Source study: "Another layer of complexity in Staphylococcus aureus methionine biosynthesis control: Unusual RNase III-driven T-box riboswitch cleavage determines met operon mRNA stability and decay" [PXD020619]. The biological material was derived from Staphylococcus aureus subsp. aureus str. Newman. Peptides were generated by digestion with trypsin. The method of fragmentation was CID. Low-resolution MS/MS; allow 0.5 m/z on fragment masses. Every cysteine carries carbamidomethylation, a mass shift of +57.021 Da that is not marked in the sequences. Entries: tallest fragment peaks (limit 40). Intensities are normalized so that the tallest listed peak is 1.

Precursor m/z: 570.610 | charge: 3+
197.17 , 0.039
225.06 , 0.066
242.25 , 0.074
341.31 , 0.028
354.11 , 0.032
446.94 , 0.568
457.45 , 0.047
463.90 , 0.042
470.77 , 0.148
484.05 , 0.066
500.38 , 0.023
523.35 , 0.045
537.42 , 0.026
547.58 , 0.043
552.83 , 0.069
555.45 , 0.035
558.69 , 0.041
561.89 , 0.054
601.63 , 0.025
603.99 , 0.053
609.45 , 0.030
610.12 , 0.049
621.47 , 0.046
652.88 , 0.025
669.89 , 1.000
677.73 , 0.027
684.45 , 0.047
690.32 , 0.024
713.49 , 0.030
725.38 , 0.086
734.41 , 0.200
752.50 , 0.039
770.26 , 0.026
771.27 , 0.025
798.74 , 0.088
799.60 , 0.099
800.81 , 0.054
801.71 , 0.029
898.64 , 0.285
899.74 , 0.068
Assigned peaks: y5 (713.49); y7 2+ +NI (470.77); y9 2+ +DW (621.47); y10 2+ +P (669.89); y10 3+ (446.94); y11 2+ +E (734.41); b6 (770.26); y11-H2O 2+ (725.38); b2-H2O (225.06); b3-H2O (354.11)
Call: EIEPDWNIHVYER[+10.0083]
P(correct): 90%
Mods: a heavy SILAC label on R13
Elemental formula: C71[13C]6H110N16[15N]4O24
Explained intensity: 58%
Bonds covered: 5 of 12
Neutral mass: 1708.808 Da
Residues whose order the peaks leave open: E1-I2, D5-W6, N7-I8, H9-R13